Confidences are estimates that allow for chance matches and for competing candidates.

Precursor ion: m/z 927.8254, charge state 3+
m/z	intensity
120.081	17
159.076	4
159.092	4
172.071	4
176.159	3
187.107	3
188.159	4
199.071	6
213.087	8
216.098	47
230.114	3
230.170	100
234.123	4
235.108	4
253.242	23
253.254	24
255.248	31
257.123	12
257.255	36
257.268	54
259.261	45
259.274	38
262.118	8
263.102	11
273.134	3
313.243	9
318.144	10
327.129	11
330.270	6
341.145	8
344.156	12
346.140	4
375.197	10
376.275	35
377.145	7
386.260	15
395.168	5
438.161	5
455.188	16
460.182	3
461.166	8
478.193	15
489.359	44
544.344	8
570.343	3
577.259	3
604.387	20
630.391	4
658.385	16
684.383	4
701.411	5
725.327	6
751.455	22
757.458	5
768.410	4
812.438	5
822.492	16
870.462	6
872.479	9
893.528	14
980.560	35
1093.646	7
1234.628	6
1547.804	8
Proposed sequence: TNFDVNWK[TMT6plex]PDNQISAAFDLK[TMT6plex]
Probability correct: 0.99
Modifications: a TMT 6/10/11-plex tag on K8 and a TMT 6/10/11-plex tag on K20
Molecular formula: C121[13C]8H195N29[15N]2O37
Calculated mass: 2780.4539 Da
Mass error: +0.2 ppm
Share of listed intensity explained: 50%
Backbone bonds with an ion: 11 of 19
Observed mass: 2780.454 Da
Order not shown by the fragments: T1-N2, F3-D4, N6-Q12
Labelled peaks: y1+ (376.275), y2+ (489.359), y3+ (604.387), y4+ (751.455), y5+ (822.492), y6+ (893.528), y7+ (980.560), y8+ (1093.646), b2+ (216.098), b4+ (478.193), b5+ (577.259), b2-NH3+ (199.071), b3-NH3+ (346.140), b4-H2O+ (460.182), b4-NH3+ (461.166), internal-SAA (230.114), internal-PDN (327.129), internal-NFD (377.145), internal-PDNQ (455.188), internal-K[TMT6plex]PD (570.343), internal-NWK[TMT6plex] (658.385), internal-K[TMT6plex]PDN (684.383), internal-VNWK[TMT6plex] (757.458), imm(F) (120.081), imm(W) (159.092), intact tag (230.170)

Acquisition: The biological material was derived from Mytilus galloprovincialis. Protein extraction, acetone precipitation, TCEP reduction, iodoacetamide alkylation, trypsin digestion, TMT10plex labelling, multiplexing and pre-fractionation into 8 fractions; LC-ESI-MS/MS on an LTQ Orbitrap Elite. Sample conditions: material: oocytes; multiplexed conditions: seawater control, DMSO 1.5 M, ethylene glycol 1.5 M, each cryoprotectant with flash freezing or monitored slow freezing; fraction: 5. The protease used was trypsin. Analysis was carried out on LTQ Orbitrap Elite.